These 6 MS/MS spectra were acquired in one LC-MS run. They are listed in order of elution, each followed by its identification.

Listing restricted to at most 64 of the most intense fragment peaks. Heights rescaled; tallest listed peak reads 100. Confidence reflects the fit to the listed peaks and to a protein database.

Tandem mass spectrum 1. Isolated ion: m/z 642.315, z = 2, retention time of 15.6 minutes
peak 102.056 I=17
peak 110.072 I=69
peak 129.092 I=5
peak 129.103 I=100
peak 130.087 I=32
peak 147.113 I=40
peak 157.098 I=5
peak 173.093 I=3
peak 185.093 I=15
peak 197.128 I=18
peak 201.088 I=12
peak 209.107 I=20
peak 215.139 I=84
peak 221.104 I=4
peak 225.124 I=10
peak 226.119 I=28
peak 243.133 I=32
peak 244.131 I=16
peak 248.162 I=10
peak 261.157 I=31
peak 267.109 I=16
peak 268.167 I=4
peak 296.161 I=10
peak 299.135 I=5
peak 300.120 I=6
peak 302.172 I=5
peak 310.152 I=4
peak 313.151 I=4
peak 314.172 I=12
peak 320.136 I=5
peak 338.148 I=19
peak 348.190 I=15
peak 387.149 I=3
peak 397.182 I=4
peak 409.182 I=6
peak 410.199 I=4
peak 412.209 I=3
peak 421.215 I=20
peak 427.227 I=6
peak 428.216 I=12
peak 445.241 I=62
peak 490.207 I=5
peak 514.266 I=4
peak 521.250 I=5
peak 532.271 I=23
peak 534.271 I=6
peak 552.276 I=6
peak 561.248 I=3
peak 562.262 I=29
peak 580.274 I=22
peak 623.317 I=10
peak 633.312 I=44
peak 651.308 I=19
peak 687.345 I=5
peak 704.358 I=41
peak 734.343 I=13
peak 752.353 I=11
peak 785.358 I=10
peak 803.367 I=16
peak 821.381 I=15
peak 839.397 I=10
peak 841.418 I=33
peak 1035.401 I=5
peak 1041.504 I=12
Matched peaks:
147.113  y1+
261.157  y2+
348.190  y3+
445.241  y4+
532.271  y5+
633.312  y6+
704.358  y7+
841.418  y8+
421.215  y8++
1041.504  y10+
521.250  y10++
243.133  b2+
314.172  b3+
580.274  b5+
651.308  b6+
752.353  b7+
839.397  b8+
129.103  y1-H2O+
130.087  y1-NH3+
244.131  y2-NH3+
427.227  y4-H2O+
428.216  y4-NH3+
514.266  y5-H2O+
412.209  y8-H2O++
225.124  b2-H2O+
296.161  b3-H2O+
562.262  b5-H2O+
734.343  b7-H2O+
821.381  b8-H2O+
102.056  a1+
215.139  a2+
552.276  a5+
623.317  a6+
157.098  internal SP-CO
173.093  internal AT
185.093  internal SP
201.088  internal AE
267.109  internal EH
299.135  internal PSN
310.152  internal HAT
320.136  internal AEH-H2O
338.148  internal AEH
397.182  internal HATS
409.182  internal AEHA
110.072  imm H
Top candidate: ELAEHATSPSNK
Confidence in the match: near certain, 99%
Monoisotopic mass: 1282.6153 Da
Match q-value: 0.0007
Precursor neutral mass: 1282.615 Da

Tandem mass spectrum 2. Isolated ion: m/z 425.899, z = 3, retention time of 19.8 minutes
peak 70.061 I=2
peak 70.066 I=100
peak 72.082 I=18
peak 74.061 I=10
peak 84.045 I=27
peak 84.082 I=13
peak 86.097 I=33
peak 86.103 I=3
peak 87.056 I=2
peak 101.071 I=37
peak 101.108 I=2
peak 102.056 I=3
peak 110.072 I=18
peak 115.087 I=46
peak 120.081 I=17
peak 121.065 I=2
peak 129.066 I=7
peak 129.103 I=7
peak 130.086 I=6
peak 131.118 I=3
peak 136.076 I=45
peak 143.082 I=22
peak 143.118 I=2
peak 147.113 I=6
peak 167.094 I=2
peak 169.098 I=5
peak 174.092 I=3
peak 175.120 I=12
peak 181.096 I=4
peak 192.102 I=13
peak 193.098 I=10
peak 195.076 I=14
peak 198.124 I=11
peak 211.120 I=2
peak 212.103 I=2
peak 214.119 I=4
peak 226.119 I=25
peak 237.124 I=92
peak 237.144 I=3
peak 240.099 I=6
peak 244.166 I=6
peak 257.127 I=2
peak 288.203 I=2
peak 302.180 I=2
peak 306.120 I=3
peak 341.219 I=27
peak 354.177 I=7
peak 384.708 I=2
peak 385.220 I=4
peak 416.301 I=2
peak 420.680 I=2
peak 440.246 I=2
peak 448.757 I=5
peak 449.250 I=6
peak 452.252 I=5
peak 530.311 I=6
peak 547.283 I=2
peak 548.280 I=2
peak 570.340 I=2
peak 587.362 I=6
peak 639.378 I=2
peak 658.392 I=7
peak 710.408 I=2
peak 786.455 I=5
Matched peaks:
147.113  y1+
74.061  y1++
416.301  y3+
587.362  y5+
658.392  y6+
786.455  y7+
129.103  y1-H2O+
130.086  y1-NH3+
570.340  y5-NH3+
385.220  y7-NH3++
449.250  y8-NH3++
237.124  a2+
129.066  internal AG
198.124  internal PQ-CO
226.119  internal PQ
257.127  internal QQ
354.177  internal PQQ
70.066  imm P
84.045  imm Q-NH3
84.082  imm K-NH3
86.097  imm L/I
87.056  imm N
101.071  imm Q
101.108  imm K
136.076  imm Y
Top candidate: TYPQQAGNIRK
Confidence in the match: very likely, 95%
Monoisotopic mass: 1274.6731 Da
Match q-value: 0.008
Precursor neutral mass: 1274.675 Da

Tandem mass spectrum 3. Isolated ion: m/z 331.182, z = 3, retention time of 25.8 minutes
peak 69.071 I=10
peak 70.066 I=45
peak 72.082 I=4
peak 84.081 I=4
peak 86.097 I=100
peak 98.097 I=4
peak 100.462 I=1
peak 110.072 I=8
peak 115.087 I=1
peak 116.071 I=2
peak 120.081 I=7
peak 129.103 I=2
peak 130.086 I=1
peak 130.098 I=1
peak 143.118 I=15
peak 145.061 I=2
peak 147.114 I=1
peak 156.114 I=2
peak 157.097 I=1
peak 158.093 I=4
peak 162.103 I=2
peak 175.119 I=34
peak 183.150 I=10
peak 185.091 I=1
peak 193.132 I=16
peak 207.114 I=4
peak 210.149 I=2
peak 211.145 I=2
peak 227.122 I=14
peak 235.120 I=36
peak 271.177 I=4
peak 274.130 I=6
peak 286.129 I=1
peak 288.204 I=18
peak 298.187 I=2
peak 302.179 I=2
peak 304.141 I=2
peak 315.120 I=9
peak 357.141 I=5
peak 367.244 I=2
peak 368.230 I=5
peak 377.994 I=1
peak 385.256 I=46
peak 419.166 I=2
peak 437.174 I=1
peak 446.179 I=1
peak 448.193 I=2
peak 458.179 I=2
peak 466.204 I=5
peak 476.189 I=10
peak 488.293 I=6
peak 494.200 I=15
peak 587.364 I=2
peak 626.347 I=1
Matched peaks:
175.119  y1+
288.204  y2+
385.256  y3+
193.132  y3++
235.120  b2+
437.174  b4+
494.200  b5+
158.093  y1-NH3+
271.177  y2-NH3+
367.244  y3-H2O+
368.230  y3-NH3+
419.166  b4-H2O+
476.189  b5-H2O+
466.204  a5+
157.097  internal PS-CO
183.150  internal IP-CO
185.091  internal PS
211.145  internal IP
357.141  internal PSDG
70.066  imm P
86.097  imm L/I
110.072  imm H
Top candidate: HPSDGIPLR
Confidence in the match: near certain, 99%
Monoisotopic mass: 990.5247 Da
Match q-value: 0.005
Precursor neutral mass: 990.524 Da

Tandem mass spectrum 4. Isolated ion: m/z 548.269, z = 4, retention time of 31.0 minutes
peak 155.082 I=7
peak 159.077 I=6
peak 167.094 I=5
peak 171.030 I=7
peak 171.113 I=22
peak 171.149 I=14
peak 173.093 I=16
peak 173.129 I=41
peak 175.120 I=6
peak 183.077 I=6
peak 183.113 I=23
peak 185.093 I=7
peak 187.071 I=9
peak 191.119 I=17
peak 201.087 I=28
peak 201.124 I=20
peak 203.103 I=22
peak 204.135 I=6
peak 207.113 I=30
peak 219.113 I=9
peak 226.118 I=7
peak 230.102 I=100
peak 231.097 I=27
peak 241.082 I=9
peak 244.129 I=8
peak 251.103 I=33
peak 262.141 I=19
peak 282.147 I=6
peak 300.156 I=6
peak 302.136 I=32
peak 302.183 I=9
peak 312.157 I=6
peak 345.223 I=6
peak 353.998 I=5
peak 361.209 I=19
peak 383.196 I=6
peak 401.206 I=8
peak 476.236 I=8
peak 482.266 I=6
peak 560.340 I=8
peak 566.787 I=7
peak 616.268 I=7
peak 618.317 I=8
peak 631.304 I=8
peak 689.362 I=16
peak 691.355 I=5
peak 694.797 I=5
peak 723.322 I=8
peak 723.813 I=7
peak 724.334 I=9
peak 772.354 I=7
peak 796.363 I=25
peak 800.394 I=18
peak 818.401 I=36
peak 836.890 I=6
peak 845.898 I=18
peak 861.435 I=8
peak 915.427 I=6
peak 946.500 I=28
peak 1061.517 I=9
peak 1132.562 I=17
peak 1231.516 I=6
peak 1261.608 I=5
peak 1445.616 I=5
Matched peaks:
262.141  y2+
361.209  y3+
476.236  y4+
818.401  y7+
946.500  y8+
1061.517  y9+
1132.562  y10+
566.787  y10++
1261.608  y11+
631.304  y11++
724.334  y13++
796.363  y15++
845.898  y16++
201.124  b2+
401.206  b4+
800.394  b16++
915.427  b18++
244.129  y2-H2O+
836.890  y16-H2O++
183.113  b2-H2O+
312.157  b3-H2O+
383.196  b4-H2O+
482.266  b5-H2O+
173.129  a2+
282.147  internal EAV-H2O
300.156  internal EAV
302.136  internal TEA
Top candidate: VTEAVVGSGEEADKARDDVDK
Confidence in the match: near certain, 99%
Monoisotopic mass: 2189.0448 Da
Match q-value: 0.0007
Precursor neutral mass: 2189.047 Da

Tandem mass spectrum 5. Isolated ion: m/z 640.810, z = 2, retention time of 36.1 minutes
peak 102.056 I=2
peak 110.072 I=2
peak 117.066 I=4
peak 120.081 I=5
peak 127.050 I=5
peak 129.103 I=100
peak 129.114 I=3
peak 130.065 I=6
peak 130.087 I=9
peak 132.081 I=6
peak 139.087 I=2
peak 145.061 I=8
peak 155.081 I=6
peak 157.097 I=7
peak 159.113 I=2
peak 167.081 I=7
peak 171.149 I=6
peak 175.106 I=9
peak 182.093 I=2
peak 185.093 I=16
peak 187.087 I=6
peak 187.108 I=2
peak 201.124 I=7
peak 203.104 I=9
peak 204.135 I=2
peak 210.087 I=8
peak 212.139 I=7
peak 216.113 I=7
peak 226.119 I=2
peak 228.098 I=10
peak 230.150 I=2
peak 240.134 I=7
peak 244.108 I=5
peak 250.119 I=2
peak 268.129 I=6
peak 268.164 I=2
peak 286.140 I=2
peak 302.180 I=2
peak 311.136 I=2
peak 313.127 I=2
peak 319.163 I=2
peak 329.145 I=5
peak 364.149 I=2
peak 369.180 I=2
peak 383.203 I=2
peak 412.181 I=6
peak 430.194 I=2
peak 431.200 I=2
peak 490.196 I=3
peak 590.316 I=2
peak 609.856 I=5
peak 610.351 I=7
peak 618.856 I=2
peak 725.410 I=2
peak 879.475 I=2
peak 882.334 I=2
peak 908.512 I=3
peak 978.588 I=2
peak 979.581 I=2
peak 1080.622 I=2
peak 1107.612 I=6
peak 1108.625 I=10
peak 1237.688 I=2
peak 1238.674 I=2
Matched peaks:
204.135  y2+
319.163  y3+
590.316  y6+
244.108  b2+
129.103  y1-H2O+
130.087  y1-NH3+
187.108  y2-NH3+
313.127  b3-H2O+
216.113  a2+
Top candidate: GWSASTTGTIDGK
Confidence in the match: very likely, 90%
Monoisotopic mass: 1279.6044 Da
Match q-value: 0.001
Precursor neutral mass: 1279.605 Da

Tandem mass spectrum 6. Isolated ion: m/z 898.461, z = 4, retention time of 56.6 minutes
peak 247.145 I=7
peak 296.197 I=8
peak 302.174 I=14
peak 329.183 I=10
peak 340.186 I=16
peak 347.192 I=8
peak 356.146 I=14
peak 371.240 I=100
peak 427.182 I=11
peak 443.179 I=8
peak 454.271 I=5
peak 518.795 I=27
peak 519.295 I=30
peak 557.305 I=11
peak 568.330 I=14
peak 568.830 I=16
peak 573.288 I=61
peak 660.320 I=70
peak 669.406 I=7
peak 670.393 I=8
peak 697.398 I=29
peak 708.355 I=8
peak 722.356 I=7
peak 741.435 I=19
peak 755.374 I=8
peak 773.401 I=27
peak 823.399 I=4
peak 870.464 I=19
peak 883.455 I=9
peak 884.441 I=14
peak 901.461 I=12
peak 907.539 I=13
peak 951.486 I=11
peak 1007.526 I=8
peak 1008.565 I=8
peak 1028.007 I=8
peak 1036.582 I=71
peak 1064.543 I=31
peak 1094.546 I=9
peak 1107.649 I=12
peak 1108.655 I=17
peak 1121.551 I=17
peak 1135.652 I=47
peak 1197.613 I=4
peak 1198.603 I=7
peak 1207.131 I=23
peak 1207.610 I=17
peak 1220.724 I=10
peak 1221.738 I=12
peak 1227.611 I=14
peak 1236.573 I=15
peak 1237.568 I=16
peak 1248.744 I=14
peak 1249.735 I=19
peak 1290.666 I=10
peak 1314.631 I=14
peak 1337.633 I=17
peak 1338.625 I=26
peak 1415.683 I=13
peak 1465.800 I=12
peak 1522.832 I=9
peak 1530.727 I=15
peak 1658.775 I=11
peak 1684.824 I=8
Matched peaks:
371.240  y3+
557.305  y5+
670.393  y6+
741.435  y7+
870.464  y8+
1007.526  y9+
1064.543  y10+
1227.611  y11+
1314.631  y12+
1415.683  y13+
708.355  y13++
1530.727  y14+
1658.775  y15+
1028.007  y19++
247.145  b2+
1197.613  b11+
901.461  b17-H2O++
296.197  internal PVV
329.183  internal SLQ
340.186  internal PIE
Top candidate: VFPVVSSDHTKPIEPVSLQDTSYGHEALADPVR
Confidence in the match: very likely, 90%
Monoisotopic mass: 3589.8053 Da
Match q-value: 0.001
Precursor neutral mass: 3589.815 Da

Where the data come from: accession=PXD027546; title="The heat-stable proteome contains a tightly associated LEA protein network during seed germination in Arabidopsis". Taxonomy: Arabidopsis thaliana. Recorded for this sample: strain: Col-0; genotype: wild type; extract: heat-stable protein fraction. The digesting enzyme was trypsin. Which instrument and fragmentation? Q Exactive HF and HCD.